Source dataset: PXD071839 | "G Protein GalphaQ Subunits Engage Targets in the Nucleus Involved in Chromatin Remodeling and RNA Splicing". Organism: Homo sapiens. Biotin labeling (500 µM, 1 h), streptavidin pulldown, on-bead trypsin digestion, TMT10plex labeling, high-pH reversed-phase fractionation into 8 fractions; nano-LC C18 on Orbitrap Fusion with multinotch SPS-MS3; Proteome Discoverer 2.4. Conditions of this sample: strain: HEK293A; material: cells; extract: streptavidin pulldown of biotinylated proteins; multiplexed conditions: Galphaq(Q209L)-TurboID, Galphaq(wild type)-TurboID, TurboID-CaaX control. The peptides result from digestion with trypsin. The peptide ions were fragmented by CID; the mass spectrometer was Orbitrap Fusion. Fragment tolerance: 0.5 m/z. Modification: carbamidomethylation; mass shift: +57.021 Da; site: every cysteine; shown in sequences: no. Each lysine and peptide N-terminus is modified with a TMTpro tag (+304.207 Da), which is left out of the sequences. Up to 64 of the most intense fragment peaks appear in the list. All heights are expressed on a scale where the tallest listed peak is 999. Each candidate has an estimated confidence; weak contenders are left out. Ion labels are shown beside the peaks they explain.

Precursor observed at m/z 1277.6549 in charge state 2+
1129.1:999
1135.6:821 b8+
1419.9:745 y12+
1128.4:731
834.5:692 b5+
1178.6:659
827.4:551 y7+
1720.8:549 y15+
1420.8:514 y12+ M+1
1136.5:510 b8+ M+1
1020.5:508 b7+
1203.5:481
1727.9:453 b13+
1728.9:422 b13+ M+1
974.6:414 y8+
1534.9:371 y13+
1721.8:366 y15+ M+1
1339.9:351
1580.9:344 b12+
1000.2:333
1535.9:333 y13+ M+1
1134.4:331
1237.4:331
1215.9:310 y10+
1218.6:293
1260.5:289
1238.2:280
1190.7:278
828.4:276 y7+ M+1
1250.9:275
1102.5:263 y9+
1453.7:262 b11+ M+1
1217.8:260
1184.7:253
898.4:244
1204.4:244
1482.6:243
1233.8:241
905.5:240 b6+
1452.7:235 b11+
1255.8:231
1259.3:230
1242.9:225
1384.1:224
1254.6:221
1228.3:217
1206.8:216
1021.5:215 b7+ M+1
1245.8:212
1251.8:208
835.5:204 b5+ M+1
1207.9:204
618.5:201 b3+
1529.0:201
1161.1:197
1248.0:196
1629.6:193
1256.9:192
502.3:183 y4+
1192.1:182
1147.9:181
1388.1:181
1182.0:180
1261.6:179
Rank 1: EALTDADDFGLQFPLDLDVR
Confidence: 0.99
Could also be: -
Calculated mass: 2553.2923 Da
Share of listed intensity explained: 47%
Bond coverage: 10 of 19
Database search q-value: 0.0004
Protein match: Phospholipid scramblase 3 (PLSCR3, Q9NRY6)
Position in protein: 246-265
Species: Homo sapiens
Neutral mass: 2553.295 Da
Order taken from the database: E1-L3, T4-D5, F9-G10, P14-D16, L17-R20